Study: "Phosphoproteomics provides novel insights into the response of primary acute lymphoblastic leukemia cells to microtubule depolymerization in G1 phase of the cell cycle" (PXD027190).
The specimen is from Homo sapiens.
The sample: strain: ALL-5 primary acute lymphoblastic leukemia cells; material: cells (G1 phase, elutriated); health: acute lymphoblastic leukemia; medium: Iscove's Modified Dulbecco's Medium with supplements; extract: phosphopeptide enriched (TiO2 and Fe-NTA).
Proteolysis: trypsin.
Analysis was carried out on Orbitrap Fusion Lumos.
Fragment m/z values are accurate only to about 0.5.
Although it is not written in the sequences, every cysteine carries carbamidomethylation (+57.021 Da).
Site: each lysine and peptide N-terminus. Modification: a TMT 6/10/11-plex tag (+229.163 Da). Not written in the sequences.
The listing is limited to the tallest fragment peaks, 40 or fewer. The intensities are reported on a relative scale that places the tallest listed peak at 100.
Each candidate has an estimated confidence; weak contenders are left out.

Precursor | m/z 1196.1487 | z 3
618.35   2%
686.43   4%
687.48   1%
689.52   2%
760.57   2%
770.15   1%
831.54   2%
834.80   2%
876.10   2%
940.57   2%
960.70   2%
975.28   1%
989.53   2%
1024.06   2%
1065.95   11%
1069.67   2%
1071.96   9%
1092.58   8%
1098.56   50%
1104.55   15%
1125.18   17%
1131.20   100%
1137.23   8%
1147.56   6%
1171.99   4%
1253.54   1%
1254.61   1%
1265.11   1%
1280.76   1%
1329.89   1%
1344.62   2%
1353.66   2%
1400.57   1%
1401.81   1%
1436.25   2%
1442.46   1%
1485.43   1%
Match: LVEDERS[+79.9663]DREET[+79.9663]ES[+79.9663]S[+79.9663]EGEEAAAGGGAK (fairly confident, 90%)
PTMs: phosphorylation on S7, phosphorylation on T12, phosphorylation on S14 and phosphorylation on S15 | Monoisotopic mass: 3585.4241 Da | Mass error: +0.0 ppm | Matched intensity: 9% | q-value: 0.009 | Protein match: Ceramide synthase 2 (CERS2, Q96G23) | Protein's organism: Homo sapiens | Precursor neutral mass: 3585.424 Da | Stretches of unproven order: L1-D4, E5-E19, G23-K27
Matched peaks:
618.35   2% y5
686.43   4% b4
687.48   1% b4+i
689.52   2% ?
760.57   2% y7
770.15   1% ?
831.54   2% y8
834.80   2% ?
876.10   2% b12-H3PO4^2
940.57   2% ?
960.70   2% ?
975.28   1% ?
989.53   2% ?
1024.06   2% ?
1065.95   11% ?
1069.67   2% ?
1071.96   9% ?
1092.58   8% ?
1098.56   50% ?
1104.55   15% ?
1125.18   17% ?
1131.20   100% ?
1137.23   8% ?
1147.56   6% b15-H2O^2
1171.99   4% b16-H3PO4^2
1253.54   1% ?
1254.61   1% ?
1265.11   1% ?
1280.76   1% ?
1329.89   1% ?
1344.62   2% ?
1353.66   2% ?
1400.57   1% ?
1401.81   1% ?
1436.25   2% ?
1442.46   1% ?
1485.43   1% ?